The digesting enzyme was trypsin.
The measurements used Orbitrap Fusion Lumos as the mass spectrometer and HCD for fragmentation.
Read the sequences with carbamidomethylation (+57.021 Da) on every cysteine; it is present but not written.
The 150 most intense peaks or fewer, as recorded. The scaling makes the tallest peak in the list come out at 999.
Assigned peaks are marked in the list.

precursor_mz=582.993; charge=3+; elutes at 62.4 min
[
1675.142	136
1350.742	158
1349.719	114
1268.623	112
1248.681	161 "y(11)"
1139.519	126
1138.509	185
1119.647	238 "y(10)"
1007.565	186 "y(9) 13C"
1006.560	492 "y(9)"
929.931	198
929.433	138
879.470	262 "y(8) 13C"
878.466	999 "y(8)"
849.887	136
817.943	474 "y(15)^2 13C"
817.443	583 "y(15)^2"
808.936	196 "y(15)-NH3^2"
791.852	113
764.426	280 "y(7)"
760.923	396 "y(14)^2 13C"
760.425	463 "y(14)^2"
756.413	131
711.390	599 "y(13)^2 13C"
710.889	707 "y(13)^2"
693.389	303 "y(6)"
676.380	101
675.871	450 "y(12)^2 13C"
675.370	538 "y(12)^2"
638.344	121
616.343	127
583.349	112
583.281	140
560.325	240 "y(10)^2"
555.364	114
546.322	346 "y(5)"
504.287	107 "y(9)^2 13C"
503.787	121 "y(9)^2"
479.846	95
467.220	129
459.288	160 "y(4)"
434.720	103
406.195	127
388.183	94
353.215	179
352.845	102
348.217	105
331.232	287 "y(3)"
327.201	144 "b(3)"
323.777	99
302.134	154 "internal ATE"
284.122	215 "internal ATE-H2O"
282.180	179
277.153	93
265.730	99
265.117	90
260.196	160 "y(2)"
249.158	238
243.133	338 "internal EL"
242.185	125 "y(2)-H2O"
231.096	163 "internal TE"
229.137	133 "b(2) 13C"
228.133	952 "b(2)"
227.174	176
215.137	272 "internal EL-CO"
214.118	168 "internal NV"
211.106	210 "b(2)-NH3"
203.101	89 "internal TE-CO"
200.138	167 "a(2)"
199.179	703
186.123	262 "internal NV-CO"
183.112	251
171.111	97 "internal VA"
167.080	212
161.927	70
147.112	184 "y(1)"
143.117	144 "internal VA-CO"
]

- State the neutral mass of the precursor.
  In daltons, 1745.957, from (m/z − 1.00728) × 3.

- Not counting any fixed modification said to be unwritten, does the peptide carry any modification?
  No, nothing to report.

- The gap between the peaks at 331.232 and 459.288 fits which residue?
  It works out to 128.056, which fits glutamine (Q) (residue mass 128.059).

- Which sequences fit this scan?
  INVATELKNAFSQALK
Estimated confidence: very strong, 99%